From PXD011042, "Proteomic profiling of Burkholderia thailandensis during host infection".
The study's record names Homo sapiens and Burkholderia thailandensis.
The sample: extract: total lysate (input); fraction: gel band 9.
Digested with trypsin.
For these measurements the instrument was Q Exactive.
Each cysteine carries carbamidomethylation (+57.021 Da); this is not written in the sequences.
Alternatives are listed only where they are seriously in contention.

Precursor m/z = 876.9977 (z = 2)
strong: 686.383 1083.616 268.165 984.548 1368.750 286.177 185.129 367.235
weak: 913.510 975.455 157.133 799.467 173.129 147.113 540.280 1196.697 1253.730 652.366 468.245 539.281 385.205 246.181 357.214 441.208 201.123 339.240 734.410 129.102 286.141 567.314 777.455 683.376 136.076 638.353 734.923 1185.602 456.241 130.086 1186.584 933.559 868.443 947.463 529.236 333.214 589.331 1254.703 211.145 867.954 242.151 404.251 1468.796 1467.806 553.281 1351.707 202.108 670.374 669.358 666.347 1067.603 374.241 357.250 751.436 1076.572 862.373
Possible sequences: {"AITVN(deam)GIVANIPSQQVK": 0.98}
PTMs: deamidation on N5 | Chemical formula: C77H133N21O25 | Monoisotopic mass: 1751.9781 Da | Error: +1.5 ppm | Explained intensity: 80% | Bond coverage: 14 of 16 | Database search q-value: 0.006 | From protein: Small ribosomal subunit protein uS4 (rpsD, Q2SU52) | Protein's organism: Burkholderia thailandensis | Neutral mass: 1751.981 Da
Fragment annotation: {"y1": 147.113, "y2": 246.181, "y3": 374.241, "y5": 589.331, "y6": 686.383, "y7": 799.467, "y8": 913.510, "y9": 984.548, "y10": 1083.616, "y11": 1196.697, "y12": 1253.730, "y13": 1368.750, "y14": 1467.806, "y14^2": 734.410, "b2": 185.129, "b3": 286.177, "b7": 670.374, "b11": 1067.603, "y1-18": 129.102, "y1-17": 130.086, "y3-17": 357.214, "y6-17": 669.358, "y13-17": 1351.707, "b3-18": 268.165, "b4-18": 367.235, "b6-18": 539.281, "b7-18": 652.366, "b8-18": 751.436, "a2": 157.133, "int(TV-28)": 173.129, "int(TV)": 201.123, "int(IP)": 211.145, "int(N(deam)GI)": 286.141, "int(VN(deam)GI)": 385.205, "int(PSQQ)": 441.208, "int(PSQQV)": 540.280}